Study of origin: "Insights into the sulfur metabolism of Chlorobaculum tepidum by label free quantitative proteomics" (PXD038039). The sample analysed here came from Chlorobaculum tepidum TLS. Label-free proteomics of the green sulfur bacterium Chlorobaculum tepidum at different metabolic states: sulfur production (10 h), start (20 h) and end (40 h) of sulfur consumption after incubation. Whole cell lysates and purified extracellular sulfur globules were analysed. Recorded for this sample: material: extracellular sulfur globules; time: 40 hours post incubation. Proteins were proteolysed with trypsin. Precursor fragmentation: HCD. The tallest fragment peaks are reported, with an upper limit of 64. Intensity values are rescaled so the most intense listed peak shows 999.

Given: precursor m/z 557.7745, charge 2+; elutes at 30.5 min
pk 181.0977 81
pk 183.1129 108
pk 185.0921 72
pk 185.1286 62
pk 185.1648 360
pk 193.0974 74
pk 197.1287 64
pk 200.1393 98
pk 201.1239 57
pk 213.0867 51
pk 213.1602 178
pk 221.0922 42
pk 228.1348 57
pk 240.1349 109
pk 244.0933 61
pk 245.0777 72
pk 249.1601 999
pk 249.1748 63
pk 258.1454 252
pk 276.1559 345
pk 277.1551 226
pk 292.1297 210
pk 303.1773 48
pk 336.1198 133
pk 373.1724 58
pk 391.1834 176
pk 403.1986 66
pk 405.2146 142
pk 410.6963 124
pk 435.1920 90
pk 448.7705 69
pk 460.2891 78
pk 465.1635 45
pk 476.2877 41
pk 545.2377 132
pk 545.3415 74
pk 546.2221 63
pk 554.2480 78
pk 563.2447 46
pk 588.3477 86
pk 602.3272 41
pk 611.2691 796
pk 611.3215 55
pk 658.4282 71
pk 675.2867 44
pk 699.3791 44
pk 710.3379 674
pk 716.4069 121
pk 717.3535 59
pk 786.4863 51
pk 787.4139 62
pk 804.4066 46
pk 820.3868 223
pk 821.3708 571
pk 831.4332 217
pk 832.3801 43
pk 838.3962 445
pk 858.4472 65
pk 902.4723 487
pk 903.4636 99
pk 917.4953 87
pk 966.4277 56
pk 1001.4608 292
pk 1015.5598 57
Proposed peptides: {"LYQVGYDEK": "confident, 99%"}
Chemical formula: C51H75N11O17
Precursor error: +0.2 ppm
Explained intensity: 57%
Bond coverage: 7 of 8
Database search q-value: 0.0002
Protein: ResB-like domain-containing protein (CT1560, Q8KC66)
Protein positions: 360-368
Observed mass: 1113.534 Da
Residues whose order the peaks leave open: E8-K9
Fragment ions: 249.1601 is a2; 611.2691 is y5; 710.3379 is y6; 838.3962 is y7; 276.1559 is y2; 1001.4608 is y8; 258.1454 is y2-18; 277.1551 is b2; 820.3868 is y7-18; 292.1297 is int(YQ); 391.1834 is y3; 405.2146 is b3; 336.1198 is int(GYD); 410.6963 is y7-18(2+); 200.1393 is int(QV-28); 435.1920 is int(VGYD); 554.2480 is y4; 193.0974 is int(GY-28); 245.0777 is int(DE); 373.1724 is y3-18; 228.1348 is int(QV); 465.1635 is int(GYDE); 221.0922 is int(GY)